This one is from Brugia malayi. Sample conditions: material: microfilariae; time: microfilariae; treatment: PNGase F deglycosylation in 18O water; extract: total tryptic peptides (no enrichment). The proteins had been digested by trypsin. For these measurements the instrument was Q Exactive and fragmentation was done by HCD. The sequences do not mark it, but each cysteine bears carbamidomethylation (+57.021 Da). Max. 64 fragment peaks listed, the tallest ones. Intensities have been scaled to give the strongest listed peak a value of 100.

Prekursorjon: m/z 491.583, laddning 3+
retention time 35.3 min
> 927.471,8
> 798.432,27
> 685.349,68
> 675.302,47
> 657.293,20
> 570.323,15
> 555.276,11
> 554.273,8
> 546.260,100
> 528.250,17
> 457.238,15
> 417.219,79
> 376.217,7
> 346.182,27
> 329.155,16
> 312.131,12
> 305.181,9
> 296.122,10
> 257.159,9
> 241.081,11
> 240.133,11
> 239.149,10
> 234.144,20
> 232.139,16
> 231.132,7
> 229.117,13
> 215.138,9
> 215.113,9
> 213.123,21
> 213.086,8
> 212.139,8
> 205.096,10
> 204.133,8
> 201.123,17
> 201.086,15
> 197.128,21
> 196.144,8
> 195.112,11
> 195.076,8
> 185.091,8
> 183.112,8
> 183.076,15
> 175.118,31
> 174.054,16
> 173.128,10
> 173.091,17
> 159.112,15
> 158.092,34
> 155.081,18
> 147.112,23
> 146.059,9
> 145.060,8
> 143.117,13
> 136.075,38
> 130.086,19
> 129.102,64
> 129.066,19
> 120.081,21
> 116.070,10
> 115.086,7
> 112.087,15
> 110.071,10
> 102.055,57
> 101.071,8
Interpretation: KQAEIDLEEANGR, probability 99%
Modified residues: none | Molecular formula: C60H101N19O24 | Monoisotopic mass: 1471.7267 Da | Bond coverage: 10 of 12 | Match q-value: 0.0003 | Neutral mass: 1471.727 Da | Order taken from the database: K1-Q2, A3-E4
Peak annotations:
> 927.471,8 b8
> 798.432,27 b7
> 685.349,68 b6
> 675.302,47 y6
> 657.293,20 y6-H2O
> 570.323,15 b5
> 555.276,11 b10-H2O^2
> 554.273,8 ?
> 546.260,100 y5
> 528.250,17 y5-H2O
> 457.238,15 b4
> 417.219,79 y4
> 376.217,7 ?
> 346.182,27 y3
> 329.155,16 y3-NH3
> 312.131,12 ?
> 305.181,9 ?
> 296.122,10 ?
> 257.159,9 b2
> 241.081,11 ?
> 240.133,11 b2-NH3
> 239.149,10 b2-H2O
> 234.144,20 ?
> 232.139,16 y2
> 231.132,7 ?
> 229.117,13 int(ID)
> 215.138,9 ?
> 215.113,9 y2-NH3
> 213.123,21 ?
> 213.086,8 ?
> 212.139,8 ?
> 205.096,10 ?
> 204.133,8 ?
> 201.123,17 int(ID-CO)
> 201.086,15 int(AE)
> 197.128,21 ?
> 196.144,8 ?
> 195.112,11 ?
> 195.076,8 ?
> 185.091,8 ?
> 183.112,8 ?
> 183.076,15 int(AE-H2O)
> 175.118,31 y1
> 174.054,16 ?
> 173.128,10 ?
> 173.091,17 int(AE-CO)
> 159.112,15 ?
> 158.092,34 y1-NH3
> 155.081,18 ?
> 147.112,23 ?
> 146.059,9 ?
> 145.060,8 ?
> 143.117,13 ?
> 136.075,38 ?
> 130.086,19 ?
> 129.102,64 ?
> 129.066,19 ?
> 120.081,21 b2-H2O^2
> 116.070,10 ?
> 115.086,7 ?
> 112.087,15 imm. R-NH3
> 110.071,10 ?
> 102.055,57 imm. E
> 101.071,8 imm. Q